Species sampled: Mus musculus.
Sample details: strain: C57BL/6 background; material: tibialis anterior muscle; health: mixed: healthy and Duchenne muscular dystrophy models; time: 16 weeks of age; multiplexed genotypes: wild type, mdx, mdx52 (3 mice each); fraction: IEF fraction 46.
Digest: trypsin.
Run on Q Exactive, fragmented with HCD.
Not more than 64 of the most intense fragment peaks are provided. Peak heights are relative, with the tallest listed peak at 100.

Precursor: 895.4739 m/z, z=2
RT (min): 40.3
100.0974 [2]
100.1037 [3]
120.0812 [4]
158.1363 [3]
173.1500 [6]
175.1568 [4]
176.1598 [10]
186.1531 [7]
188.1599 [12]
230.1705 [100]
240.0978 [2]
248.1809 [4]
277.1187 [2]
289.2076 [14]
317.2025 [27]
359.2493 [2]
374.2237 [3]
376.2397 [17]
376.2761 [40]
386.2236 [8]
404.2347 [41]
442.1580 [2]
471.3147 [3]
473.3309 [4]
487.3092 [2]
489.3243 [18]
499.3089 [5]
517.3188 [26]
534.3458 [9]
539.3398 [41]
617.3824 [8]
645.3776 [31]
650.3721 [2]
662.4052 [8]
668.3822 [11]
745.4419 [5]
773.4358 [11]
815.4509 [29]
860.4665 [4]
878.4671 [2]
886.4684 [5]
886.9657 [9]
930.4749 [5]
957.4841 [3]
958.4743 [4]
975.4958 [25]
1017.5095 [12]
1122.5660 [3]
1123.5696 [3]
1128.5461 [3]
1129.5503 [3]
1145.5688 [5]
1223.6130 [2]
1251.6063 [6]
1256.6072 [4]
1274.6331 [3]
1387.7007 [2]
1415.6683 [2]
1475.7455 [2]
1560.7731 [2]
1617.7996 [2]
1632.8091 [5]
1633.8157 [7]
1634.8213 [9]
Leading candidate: (tmt)-SSLQQSDFEYK(tmt), probability 0.99
Mods: a TMT 6/10/11-plex tag on the N-terminus and a TMT 6/10/11-plex tag on K11; Error: +1.8 ppm; Explained intensity: 82%; Bonds covered: 10 of 10; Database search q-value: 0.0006
Peak identities:
| m/z | ion |
|---|---|
| 376.28 | y1 |
| 539.34 | y2 |
| 668.38 | y3 |
| 815.45 | y4 |
| 930.47 | y5 |
| 1017.51 | y6 |
| 1145.57 | y7 |
| 317.20 | b1 |
| 404.23 | b2 |
| 517.32 | b3 |
| 645.38 | b4 |
| 773.44 | b5 |
| 860.47 | b6 |
| 975.50 | b7 |
| 1122.57 | b8 |
| 1251.61 | b9 |
| 359.25 | y1-NH3 |
| 650.37 | y3-H2O |
| 1128.55 | y7-NH3 |
| 1256.61 | y8-NH3 |
| 386.22 | b2-H2O |
| 499.31 | b3-H2O |
| 957.48 | b7-H2O |
| 958.47 | b7-NH3 |
| 289.21 | a1 |
| 376.24 | a2 |
| 489.32 | a3 |
| 617.38 | a4 |
| 745.44 | a5 |
| 1223.61 | a9 |
| 886.47 | precursor-H2O^2 |
| 886.97 | precursor-NH3^2 |
| 277.12 | int. FE |
| 120.08 | imm F |
| 230.17 | whole tag |
| 1123.57 | b8 M+1 |
| 1129.55 | y7-NH3 M+1 |